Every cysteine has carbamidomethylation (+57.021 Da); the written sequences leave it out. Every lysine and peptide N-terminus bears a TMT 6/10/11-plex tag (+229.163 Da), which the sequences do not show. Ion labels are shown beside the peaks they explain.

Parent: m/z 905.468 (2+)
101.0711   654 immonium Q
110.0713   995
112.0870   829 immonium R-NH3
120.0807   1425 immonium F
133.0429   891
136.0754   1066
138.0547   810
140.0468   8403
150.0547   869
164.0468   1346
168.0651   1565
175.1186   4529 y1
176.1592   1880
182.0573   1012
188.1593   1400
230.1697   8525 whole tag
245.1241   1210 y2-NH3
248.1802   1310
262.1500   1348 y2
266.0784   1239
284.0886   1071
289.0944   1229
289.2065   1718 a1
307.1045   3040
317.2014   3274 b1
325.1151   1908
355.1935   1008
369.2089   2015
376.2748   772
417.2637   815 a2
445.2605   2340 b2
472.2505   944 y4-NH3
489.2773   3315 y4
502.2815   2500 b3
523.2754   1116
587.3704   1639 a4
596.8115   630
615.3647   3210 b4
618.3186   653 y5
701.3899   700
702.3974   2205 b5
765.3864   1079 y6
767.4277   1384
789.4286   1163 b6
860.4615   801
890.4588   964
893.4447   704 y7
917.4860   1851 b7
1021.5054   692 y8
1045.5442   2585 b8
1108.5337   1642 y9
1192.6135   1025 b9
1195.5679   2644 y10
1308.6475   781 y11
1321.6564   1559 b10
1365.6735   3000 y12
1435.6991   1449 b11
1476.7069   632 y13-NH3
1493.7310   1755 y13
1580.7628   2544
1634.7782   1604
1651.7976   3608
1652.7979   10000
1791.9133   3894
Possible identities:
1. SQGLSSQQFENISR (confidence 99%)
Mods: only the fixed ones; Monoisotopic mass: 1808.9220 Da; Share of listed intensity explained: 51%; Bonds covered: 13 of 13

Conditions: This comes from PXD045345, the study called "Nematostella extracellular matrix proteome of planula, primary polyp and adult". Source organism: Nematostella vectensis. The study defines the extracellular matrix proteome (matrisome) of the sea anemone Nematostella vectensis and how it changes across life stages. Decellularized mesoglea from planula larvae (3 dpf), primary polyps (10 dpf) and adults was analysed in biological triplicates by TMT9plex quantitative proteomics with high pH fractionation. Recorded for this sample: material: decellularized mesoglea (extracellular matrix). Peptides were generated by digestion with trypsin. MS/MS acquired on Q Exactive.